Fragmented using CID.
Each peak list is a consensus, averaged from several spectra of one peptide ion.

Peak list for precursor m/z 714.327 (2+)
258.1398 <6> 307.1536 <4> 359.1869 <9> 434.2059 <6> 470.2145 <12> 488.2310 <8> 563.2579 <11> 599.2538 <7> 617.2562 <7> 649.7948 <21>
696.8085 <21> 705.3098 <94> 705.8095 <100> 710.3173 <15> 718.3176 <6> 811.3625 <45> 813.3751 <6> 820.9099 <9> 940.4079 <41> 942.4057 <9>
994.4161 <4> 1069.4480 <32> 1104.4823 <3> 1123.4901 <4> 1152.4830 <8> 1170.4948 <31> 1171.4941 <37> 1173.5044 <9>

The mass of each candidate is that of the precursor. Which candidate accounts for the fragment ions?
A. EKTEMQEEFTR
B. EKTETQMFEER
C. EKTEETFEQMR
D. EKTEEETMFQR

Answer: C
Matched b and y ion counts: 8 for A, 7 for B, 14 for C and 10 for D.

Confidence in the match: confident, 99%
Fragment annotation:
ion	m/z
b2	258.1398
b3	359.1869
y3	434.2059
b4-H2O	470.2145
b4	488.2310
y4	563.2579
b5-H2O	599.2538
b5	617.2562
y10 2+	649.7948
prec-H2O 2+	705.3098
prec-NH3 2+	705.8095
y5	710.3173
b6	718.3176
y6	811.3625
y7	940.4079
b8	994.4161
y8	1069.4480
b9-H2O	1104.4823
y9-H2O	1152.4830
y9	1170.4948
y9 iso1	1171.4941